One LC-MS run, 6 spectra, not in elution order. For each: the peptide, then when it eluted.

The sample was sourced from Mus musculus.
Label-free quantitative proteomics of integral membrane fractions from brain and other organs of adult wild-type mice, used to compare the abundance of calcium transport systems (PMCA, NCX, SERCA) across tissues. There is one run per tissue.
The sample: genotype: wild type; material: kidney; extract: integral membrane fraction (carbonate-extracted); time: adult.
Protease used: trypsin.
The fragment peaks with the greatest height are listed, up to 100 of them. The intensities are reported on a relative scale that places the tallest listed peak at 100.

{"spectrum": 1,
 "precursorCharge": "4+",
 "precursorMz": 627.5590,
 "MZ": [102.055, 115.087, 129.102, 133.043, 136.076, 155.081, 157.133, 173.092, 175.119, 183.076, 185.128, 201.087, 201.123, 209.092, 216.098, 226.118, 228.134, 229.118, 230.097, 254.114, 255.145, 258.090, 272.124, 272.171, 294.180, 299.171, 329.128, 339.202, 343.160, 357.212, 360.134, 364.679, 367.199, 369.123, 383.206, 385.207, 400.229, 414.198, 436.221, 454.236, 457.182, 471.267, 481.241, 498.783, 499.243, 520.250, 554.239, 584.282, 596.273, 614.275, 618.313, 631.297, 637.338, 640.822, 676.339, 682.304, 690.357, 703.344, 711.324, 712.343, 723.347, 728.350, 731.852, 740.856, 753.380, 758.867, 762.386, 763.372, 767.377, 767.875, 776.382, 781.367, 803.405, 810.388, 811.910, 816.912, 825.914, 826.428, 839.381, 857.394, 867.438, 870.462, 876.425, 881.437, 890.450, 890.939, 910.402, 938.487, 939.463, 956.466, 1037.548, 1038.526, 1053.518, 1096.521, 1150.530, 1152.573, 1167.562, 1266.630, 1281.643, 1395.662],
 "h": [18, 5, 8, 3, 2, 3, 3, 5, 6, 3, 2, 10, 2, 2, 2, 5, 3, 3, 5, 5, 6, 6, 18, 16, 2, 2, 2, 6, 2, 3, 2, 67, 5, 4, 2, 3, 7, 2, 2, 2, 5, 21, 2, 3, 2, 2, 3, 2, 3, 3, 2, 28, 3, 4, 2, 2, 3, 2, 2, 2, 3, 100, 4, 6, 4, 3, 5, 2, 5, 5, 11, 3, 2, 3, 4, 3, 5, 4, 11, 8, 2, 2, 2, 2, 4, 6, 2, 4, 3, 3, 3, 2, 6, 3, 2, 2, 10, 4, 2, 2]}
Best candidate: EAALNDKKPGPGMNGAVEPC[Carbamidomethyl]AQPR (firm, 99%)
Fragment matches: 102.055 is a1, 133.043 is Imm-C(cam), 155.081 is int. PG, 157.133 is int. AL-CO, 173.092 is a2, 175.119 is y1, 183.076 is b2-H2O, 185.128 is int. AL, 201.087 is b2, 201.123 is int. VE-CO, 226.118 is int. QP, 228.134 is int. LN, 229.118 is int. VE, 230.097 is int. PC[Carbamidomethyl]-CO, 254.114 is b3-H2O, 255.145 is y2-NH3, 258.090 is int. PC[Carbamidomethyl], 272.124 is b3, 272.171 is y2, 299.171 is int. ALN, 329.128 is int. PC[Carbamidomethyl]A, 343.160 is int. LND, 357.212 is a4, 360.134 is int. C[Carbamidomethyl]AQ, 364.679 is y6++, 367.199 is b4-H2O, 383.206 is y3-NH3, 385.207 is b4, 400.229 is y3, 414.198 is int. ALND, 454.236 is y4-NH3, 457.182 is int. PC[Carbamidomethyl]AQ, 471.267 is y4, 481.241 is b5-H2O, 554.239 is int. PC[Carbamidomethyl]AQP, 596.273 is b6-H2O, 614.275 is b6, 631.297 is y5, 711.324 is y6-NH3, 712.343 is b14++, 728.350 is y6, 731.852 is b15-H2O++, 740.856 is b15++, 767.377 is b16-H2O++, 767.875 is b16-NH3++, 776.382 is b16++, 816.912 is b17-H2O++, 825.914 is b17++, 839.381 is y7-H2O, 857.394 is y7, 870.462 is b8, 881.437 is b18-H2O++, 956.466 is y8
tR = 54.6 min

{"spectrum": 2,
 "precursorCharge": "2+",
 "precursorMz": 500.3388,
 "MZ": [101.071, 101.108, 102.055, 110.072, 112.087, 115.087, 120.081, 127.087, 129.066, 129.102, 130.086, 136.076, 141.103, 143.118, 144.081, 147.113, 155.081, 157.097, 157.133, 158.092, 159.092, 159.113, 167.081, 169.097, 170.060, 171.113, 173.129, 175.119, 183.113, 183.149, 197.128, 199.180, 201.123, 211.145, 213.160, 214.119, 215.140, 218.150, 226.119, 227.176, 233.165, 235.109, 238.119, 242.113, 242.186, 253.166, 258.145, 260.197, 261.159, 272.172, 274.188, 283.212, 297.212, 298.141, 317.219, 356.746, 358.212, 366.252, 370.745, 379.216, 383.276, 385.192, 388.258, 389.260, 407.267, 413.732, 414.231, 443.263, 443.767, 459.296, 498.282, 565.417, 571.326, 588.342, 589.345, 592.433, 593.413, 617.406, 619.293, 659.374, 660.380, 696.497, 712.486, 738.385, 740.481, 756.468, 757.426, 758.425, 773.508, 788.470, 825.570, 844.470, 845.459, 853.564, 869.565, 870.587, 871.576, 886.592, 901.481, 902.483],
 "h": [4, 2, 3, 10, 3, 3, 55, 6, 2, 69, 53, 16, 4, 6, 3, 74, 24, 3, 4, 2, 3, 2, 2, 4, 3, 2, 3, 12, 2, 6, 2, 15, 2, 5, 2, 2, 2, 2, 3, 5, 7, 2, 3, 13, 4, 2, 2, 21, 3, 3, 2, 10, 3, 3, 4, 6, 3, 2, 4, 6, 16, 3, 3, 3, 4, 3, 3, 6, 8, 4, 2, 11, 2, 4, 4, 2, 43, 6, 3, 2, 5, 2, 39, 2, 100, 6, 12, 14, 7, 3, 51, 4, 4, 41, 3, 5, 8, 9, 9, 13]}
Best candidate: IIRPIFLK (firm, 98%)
Fragment matches: 101.108 is Imm-K, 112.087 is Imm-R-NH3, 120.081 is Imm-F, 129.102 is y1-H2O, 130.086 is y1-NH3, 147.113 is y1, 183.149 is int. PI-CO, 199.180 is a2, 211.145 is int. PI, 227.176 is b2, 233.165 is int. IF-CO, 242.186 is y2-H2O, 260.197 is y2, 261.159 is int. IF, 297.212 is b5++, 358.212 is int. PIF, 366.252 is b3-NH3, 370.745 is b6++, 383.276 is b3, 407.267 is y3, 565.417 is a5, 593.413 is b5, 617.406 is y5, 712.486 is a6, 740.481 is b6, 756.468 is y6-NH3, 773.508 is y6, 825.570 is a7, 853.564 is b7, 869.565 is y7-NH3, 886.592 is y7
tR = 83.3 min

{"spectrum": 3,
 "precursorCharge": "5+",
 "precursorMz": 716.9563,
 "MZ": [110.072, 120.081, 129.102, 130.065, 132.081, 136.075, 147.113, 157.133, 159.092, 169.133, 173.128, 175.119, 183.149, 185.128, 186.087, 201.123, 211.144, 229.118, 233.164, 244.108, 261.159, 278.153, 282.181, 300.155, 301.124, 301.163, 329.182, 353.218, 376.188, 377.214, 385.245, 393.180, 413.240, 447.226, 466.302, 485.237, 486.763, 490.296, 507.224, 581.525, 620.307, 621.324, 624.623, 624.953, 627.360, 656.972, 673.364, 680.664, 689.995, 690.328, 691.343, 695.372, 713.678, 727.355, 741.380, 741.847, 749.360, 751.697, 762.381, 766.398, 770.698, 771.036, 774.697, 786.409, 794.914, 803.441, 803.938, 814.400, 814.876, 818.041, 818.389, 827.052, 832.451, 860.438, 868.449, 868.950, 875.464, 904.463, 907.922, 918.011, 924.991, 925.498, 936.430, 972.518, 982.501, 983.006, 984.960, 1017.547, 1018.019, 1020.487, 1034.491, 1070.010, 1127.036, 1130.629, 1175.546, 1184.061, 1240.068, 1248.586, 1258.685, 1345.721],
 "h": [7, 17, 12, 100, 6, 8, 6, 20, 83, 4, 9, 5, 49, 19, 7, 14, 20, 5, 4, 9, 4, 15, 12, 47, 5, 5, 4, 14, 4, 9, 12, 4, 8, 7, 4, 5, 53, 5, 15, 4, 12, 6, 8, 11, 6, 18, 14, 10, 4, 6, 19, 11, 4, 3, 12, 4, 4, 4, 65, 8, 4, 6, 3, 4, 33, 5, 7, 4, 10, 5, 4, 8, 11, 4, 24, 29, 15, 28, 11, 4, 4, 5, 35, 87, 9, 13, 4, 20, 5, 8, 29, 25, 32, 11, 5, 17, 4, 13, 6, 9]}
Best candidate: SKDFRDYLMSTHFWGPVANWGLPIAAINDMK (firm, 99%)
Fragment matches: 110.072 is Imm-H, 120.081 is Imm-F, 129.102 is y1-H2O, 136.075 is Imm-Y, 147.113 is y1, 157.133 is int. IA-CO, 159.092 is Imm-W, 183.149 is int. LP-CO, 185.128 is int. IA, 186.087 is int. AN, 211.144 is int. LP, 244.108 is int. WG, 278.153 is y2, 282.181 is int. PIA, 353.218 is int. PIAA, 393.180 is y3, 466.302 is int. PIAAI, 486.763 is y9++, 507.224 is y4, 620.307 is y5, 624.623 is b15+++, 624.953 is b15+++ M+1, 656.972 is b16+++, 689.995 is b17+++, 690.328 is b17+++ M+1, 691.343 is y6, 713.678 is b18+++, 749.360 is b6, 751.697 is b19+++, 762.381 is y7, 814.876 is b13++, 875.464 is y8, 907.922 is b14++, 936.430 is b15++, 972.518 is y9, 984.960 is b16++, 1034.491 is b17++, 1070.010 is b18++, 1127.036 is b19++, 1240.068 is b21-NH3++, 1248.586 is b21++
tR = 139.1 min

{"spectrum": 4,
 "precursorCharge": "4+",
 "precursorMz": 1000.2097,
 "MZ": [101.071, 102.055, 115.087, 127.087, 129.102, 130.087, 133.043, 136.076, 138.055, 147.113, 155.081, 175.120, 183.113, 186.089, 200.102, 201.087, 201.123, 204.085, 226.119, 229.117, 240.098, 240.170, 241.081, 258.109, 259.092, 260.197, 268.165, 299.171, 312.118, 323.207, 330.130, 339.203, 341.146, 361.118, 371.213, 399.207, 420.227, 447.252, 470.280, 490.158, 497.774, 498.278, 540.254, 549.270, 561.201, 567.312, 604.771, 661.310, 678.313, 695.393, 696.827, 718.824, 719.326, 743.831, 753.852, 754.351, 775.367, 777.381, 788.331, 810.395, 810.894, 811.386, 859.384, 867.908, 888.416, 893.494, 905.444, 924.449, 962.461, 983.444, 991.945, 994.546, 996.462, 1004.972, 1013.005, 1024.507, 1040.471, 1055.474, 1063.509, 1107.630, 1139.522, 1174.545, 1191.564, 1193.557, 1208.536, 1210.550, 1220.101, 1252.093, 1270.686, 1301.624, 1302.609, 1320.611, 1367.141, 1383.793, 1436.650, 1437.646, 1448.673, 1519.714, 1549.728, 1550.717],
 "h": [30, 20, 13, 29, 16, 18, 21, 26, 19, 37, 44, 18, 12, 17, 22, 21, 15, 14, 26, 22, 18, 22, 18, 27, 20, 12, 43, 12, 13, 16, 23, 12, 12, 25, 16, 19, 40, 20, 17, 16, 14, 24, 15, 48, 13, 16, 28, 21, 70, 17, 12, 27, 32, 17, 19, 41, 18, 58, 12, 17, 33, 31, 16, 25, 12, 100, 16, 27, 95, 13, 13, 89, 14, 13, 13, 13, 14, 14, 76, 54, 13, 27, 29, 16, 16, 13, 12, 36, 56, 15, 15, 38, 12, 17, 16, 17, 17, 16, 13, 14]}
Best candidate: LDPQLQLHC[Carbamidomethyl]SDEIANLC[Carbamidomethyl]AEEAAAQEQTGQVEEC[Carbamidomethyl]LK (firm, 99%)
Fragment matches: 101.071 is Imm-Q, 102.055 is Imm-E, 129.102 is y1-H2O, 130.087 is y1-NH3, 133.043 is Imm-C(cam), 147.113 is y1, 201.123 is a2, 229.117 is b2, 260.197 is y2, 299.171 is int. IAN, 312.118 is int. AEE-H2O, 330.130 is int. AEE, 339.203 is int. PQL, 341.146 is int. DPQ, 361.118 is int. C[Carbamidomethyl]AE, 420.227 is y3, 490.158 is int. C[Carbamidomethyl]AEE, 549.270 is y4, 567.312 is b5, 678.313 is y5, 718.824 is b12++, 719.326 is b12++ M+1, 775.367 is b13++, 777.381 is y6, 810.894 is b14++, 859.384 is b15-NH3++, 867.908 is b15++, 888.416 is y7-NH3, 905.444 is y7, 924.449 is b16++, 962.461 is y8, 1063.509 is y9, 1191.564 is y10, 1302.609 is y11-H2O, 1320.611 is y11, 1436.650 is b12, 1437.646 is b12 M+1, 1448.673 is y12, 1519.714 is y13, 1549.728 is b13
Looks chimeric with: GPIMVNSNYYAM[Oxidation]EMLYITPTHIQAAR, charge 3, m/z 1000.82; its peaks: 155.081 is b2, 175.120 is y1, 268.165 is b3, 399.207 is b4, 498.278 is b5, 695.393 is y6, 893.494 is y8, 994.546 is y9, 1107.630 is y10, 1139.522 is b10, 1210.550 is b11, 1270.686 is y11
tR = 125.4 min

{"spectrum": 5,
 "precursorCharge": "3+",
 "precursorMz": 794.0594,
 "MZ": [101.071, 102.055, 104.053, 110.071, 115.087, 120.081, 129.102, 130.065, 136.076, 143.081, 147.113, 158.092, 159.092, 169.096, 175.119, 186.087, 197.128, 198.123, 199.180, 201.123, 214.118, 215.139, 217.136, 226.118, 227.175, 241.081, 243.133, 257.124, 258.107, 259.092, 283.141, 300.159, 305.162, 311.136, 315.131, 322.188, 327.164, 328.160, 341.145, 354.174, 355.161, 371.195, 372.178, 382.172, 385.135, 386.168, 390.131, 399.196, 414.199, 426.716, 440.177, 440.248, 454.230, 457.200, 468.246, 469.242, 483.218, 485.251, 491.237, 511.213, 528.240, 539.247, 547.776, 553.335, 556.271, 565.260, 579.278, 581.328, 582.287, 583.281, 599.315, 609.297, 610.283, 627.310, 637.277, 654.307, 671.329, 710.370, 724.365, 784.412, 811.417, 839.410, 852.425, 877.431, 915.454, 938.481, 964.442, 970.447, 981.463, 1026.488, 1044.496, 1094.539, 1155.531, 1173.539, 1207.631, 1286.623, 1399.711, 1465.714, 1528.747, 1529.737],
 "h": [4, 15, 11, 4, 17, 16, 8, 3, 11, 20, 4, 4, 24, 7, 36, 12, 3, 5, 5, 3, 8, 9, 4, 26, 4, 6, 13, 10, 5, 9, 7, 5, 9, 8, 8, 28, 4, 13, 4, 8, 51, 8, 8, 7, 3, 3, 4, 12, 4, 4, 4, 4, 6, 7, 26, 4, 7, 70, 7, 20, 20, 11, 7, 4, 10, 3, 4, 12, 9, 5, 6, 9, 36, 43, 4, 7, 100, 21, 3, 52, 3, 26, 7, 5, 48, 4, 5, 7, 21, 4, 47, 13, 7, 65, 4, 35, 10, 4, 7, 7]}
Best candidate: AAANAEVPQELLEEMLWYFR (firm, 99%)
Fragment matches: 101.071 is Imm-Q, 102.055 is Imm-E, 104.053 is Imm-M, 115.087 is a2, 120.081 is Imm-F, 136.076 is Imm-Y, 143.081 is b2, 158.092 is y1-NH3, 159.092 is Imm-W, 175.119 is y1, 186.087 is int. AN, 197.128 is int. VP, 198.123 is int. PQ-CO, 199.180 is int. LL-CO, 214.118 is b3, 215.139 is int. EL-CO, 226.118 is int. PQ, 227.175 is int. LL, 241.081 is int. EE-H2O, 243.133 is int. EL, 257.124 is int. AAN, 258.107 is int. QE, 259.092 is int. EE, 305.162 is y2-NH3, 311.136 is b4-NH3, 315.131 is int. NAE, 322.188 is y2, 328.160 is b4, 355.161 is int. PQE, 371.195 is int. QEL, 372.178 is int. LEE, 382.172 is b5-NH3, 386.168 is int. ANAE, 390.131 is int. EEM, 399.196 is b5, 414.199 is int. NAEV, 454.230 is int. EVPQ, 468.246 is int. PQEL, 485.251 is y3, 511.213 is b6-NH3, 528.240 is b6, 581.328 is int. PQELL, 599.315 is a7, 609.297 is b7-H2O, 610.283 is b7-NH3, 627.310 is b7, 654.307 is y4-NH3, 671.329 is y4, 710.370 is int. PQELLE, 724.365 is b8, 784.412 is y5, 852.425 is b9, 877.431 is y13++, 915.454 is y6, 964.442 is b10-NH3, 981.463 is b10, 1026.488 is y7-H2O, 1044.496 is y7, 1094.539 is b11, 1155.531 is y8-H2O, 1173.539 is y8, 1207.631 is b12, 1286.623 is y9, 1399.711 is y10, 1465.714 is b14, 1528.747 is y11
tR = 146.7 min

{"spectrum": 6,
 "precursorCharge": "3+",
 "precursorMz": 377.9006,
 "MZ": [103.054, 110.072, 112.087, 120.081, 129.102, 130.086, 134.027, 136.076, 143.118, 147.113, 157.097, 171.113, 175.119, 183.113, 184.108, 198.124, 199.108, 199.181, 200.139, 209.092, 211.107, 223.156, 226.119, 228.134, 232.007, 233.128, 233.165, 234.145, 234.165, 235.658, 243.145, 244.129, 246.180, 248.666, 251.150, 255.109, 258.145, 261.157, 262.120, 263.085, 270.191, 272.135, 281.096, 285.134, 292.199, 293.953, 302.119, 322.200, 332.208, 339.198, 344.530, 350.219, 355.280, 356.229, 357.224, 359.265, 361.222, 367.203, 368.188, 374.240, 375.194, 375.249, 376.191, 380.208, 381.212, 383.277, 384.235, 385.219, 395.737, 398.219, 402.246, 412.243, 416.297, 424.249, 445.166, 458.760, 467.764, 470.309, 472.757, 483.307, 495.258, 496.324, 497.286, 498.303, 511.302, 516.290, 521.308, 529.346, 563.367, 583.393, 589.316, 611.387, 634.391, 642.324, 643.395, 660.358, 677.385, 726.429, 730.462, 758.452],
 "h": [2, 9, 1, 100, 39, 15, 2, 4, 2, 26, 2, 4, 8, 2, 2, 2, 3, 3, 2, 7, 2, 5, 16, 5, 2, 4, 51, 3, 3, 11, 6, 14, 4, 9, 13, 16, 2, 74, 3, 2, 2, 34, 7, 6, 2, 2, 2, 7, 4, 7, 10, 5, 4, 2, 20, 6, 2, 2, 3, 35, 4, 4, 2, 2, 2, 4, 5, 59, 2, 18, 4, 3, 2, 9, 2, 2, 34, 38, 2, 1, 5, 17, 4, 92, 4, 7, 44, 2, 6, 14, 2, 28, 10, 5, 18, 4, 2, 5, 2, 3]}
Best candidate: DRLILFLNK (firm, 99%)
Fragment matches: 112.087 is Imm-R-NH3, 120.081 is Imm-F, 129.102 is y1-H2O, 130.086 is y1-NH3, 147.113 is y1, 184.108 is b3-H2O++, 200.139 is int. LN-CO, 228.134 is int. LN, 243.145 is y2-H2O, 244.129 is y2-NH3, 255.109 is b2-NH3, 261.157 is y2, 270.191 is int. RL, 272.135 is b2, 356.229 is y3-H2O, 357.224 is a3, 374.240 is y3, 383.277 is int. RLI, 385.219 is b3, 470.309 is a4, 498.303 is b4, 521.308 is y4, 583.393 is a5, 611.387 is b5, 634.391 is y5, 730.462 is a6, 758.452 is b6
tR = 100.3 min